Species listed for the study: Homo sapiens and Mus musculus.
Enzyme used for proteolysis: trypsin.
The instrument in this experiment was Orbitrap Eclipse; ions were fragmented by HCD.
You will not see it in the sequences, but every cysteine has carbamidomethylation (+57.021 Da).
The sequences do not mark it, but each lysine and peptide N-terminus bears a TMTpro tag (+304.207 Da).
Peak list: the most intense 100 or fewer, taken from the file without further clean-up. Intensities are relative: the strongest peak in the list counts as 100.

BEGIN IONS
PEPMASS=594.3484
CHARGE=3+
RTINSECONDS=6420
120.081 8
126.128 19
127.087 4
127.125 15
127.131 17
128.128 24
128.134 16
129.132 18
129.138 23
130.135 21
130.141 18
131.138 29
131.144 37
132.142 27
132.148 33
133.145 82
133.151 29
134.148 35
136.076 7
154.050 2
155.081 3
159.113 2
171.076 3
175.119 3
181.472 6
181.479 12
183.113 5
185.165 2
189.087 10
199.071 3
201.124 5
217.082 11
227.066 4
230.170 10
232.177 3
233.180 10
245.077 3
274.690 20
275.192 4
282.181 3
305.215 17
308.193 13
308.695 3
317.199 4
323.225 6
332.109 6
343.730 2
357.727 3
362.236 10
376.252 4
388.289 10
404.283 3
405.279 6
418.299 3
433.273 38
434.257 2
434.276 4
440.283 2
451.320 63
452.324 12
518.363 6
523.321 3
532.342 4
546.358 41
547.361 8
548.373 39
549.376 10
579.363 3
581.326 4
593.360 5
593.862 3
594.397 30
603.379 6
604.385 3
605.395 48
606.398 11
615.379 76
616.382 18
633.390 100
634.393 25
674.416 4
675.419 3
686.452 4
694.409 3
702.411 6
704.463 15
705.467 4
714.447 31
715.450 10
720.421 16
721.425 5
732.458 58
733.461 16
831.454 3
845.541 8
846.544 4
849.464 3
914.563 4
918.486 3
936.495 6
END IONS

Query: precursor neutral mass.
1780.023 Da, where the mass equals 3 times (m/z − 1.00728).

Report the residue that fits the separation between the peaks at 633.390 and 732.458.
A difference of 99.068 is observed; it matches valine (V), residue mass 99.068.

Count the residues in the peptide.
12 residues long.

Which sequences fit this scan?
GALSVISEDGPK, near certain

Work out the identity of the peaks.
126.128 is tag reporter, 127.087 is int GP-CO, 127.125 is tag reporter, 127.131 is tag reporter, 128.128 is tag reporter, 128.134 is tag reporter, 129.132 is tag reporter, 129.138 is tag reporter, 130.135 is tag reporter, 130.141 is tag reporter, 131.138 is tag reporter, 131.144 is tag reporter, 132.142 is tag reporter, 132.148 is tag reporter, 133.145 is tag reporter, 133.151 is tag reporter, 134.148 is tag reporter, 155.081 is int GP, 183.113 is int LS-H2O, 189.087 is int SE-CO, 199.071 is int SE-H2O, 201.124 is int LS, 217.082 is int SE, 227.066 is int ED-H2O, 245.077 is int ED, 274.690 is y2++, 275.192 is y2++ isotope, 305.215 is tag ion, 332.109 is int SED, 362.236 is b1, 405.279 is a2, 433.273 is b2, 434.276 is b2 isotope, 451.320 is y1, 452.324 is y1 isotope, 518.363 is a3, 546.358 is b3, 547.361 is b3 isotope, 548.373 is y2, 549.376 is y2 isotope, 605.395 is y3, 606.398 is y3 isotope, 615.379 is b4-H2O, 616.382 is b4-H2O isotope, 633.390 is b4, 634.393 is b4 isotope, 702.411 is y4-H2O, 704.463 is a5, 705.467 is a5 isotope, 714.447 is b5-H2O, 715.450 is b5-H2O isotope, 720.421 is y4, 721.425 is y4 isotope, 732.458 is b5, 733.461 is b5 isotope, 831.454 is y5-H2O, 845.541 is b6, 846.544 is b6 isotope, 849.464 is y5, 914.563 is b7-H2O, 918.486 is y6-H2O, 936.495 is y6

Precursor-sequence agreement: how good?
The m/z should be 594.3482 in theory, so the error is +0.3 ppm.